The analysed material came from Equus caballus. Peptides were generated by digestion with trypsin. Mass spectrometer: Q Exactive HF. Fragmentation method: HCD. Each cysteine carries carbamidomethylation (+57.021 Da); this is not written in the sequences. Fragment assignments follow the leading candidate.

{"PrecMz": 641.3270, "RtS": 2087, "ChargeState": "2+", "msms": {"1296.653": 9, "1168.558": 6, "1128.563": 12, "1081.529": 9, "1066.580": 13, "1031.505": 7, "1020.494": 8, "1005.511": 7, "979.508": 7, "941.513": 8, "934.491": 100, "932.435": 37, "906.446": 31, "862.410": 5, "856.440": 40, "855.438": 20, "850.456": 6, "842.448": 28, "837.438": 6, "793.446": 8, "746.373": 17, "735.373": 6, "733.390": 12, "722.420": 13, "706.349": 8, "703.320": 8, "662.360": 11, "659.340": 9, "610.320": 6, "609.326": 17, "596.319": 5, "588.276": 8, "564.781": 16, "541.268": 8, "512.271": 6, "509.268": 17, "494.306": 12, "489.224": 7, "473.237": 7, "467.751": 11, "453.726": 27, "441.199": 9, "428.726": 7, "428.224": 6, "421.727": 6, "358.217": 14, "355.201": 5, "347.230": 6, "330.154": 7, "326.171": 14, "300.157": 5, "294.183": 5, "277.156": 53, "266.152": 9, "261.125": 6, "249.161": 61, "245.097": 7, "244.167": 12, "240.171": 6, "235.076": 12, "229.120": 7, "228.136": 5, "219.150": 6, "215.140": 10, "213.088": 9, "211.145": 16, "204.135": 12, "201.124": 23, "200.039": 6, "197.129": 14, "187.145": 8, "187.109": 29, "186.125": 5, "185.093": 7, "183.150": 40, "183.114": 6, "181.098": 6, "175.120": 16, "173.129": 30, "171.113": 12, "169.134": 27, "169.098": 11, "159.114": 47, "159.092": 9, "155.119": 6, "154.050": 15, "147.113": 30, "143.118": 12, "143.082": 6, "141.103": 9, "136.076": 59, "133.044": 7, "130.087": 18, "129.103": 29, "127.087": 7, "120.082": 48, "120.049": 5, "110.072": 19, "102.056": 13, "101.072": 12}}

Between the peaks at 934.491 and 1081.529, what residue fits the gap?
A difference of 147.038 is observed; it matches methionine (M) with oxidation, residue mass 147.035.

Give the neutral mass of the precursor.
1280.639 Da, from (m/z − 1.00728) × 2.

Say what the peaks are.
y8 934.491 | immonium F 120.082 | a2 173.129 | y1 147.113 | y1-H2O 129.103 | b2 201.124 | y1-NH3 130.087 | y5 609.326 | y9-CH4SO^2+ 509.268 | int. PDL 326.171 | y8^2+ 467.751 | int. PDLD 441.199 | y9 1081.529 | y9^2+ 541.268 | y7 837.438 | b2-H2O 183.114 | y10 1168.558 | y3 347.230

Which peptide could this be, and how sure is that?
ISM(ox)PDLDFSLK
Conf.: 99%

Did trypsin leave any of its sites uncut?
No.

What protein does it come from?
AHNAK nucleoprotein (AHNAK, A0A3Q2HJF2), residues 4374 to 4384.

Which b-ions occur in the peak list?
b2.

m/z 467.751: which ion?
m/z 467.751 represents y8^2+, namely the last 8 residues (PDLDFSLK), charge 2+.